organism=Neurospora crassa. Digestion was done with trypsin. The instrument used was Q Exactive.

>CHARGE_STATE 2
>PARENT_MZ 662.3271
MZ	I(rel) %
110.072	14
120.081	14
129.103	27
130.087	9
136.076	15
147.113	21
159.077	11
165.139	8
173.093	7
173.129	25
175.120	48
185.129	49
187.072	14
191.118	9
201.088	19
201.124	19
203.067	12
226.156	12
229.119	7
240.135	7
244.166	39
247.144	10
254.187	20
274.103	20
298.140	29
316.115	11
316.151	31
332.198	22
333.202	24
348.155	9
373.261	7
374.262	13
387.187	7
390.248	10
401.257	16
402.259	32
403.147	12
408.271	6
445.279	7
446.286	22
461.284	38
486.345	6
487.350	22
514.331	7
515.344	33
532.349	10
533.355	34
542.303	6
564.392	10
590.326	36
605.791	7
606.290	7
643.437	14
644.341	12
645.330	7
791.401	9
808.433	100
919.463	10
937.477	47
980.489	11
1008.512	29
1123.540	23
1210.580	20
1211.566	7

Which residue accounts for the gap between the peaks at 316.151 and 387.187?
The residue mass of alanine (A) is 71.037, which matches the gap of 71.036.

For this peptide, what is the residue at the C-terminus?
That is arginine (R).

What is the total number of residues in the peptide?
The peptide is 12 residues long.

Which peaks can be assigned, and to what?
175.120 is y1; 390.248 is y3; 461.284 is y4; 590.326 is y5; 808.433 is y7; 937.477 is y8; 1008.512 is y9; 1123.540 is y10; 1210.580 is y11; 605.791 is y11^2; 201.124 is b2; 316.151 is b3; 387.187 is b4; 644.341 is y6-NH3; 791.401 is y7-NH3; 919.463 is y8-H2O; 298.140 is b3-H2O; 173.129 is a2; 159.077 is internal AS; 173.093 is internal AE-CO; 187.072 is internal DA; 201.088 is internal AE; 203.067 is internal SD; 274.103 is internal SDA; 316.115 is internal DAE; 348.155 is internal AEF; 403.147 is internal SDAE; 120.081 is imm. F; 606.290 is y11^2 M+1

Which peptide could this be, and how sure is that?
LSDAEFAEASKR
Confidence: secure

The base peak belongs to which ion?
The peak at m/z 808.433 is assigned to y7, which represents the last 7 residues (FAEASKR), charge 1+.

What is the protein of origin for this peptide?
Uncharacterized protein (NCU01555, Q1K4Y1), residues 177 to 188.

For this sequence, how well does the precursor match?
Compared with the calculated m/z (662.3306), the error amounts to -5.3 ppm.

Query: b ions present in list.
b2, b3 and b4.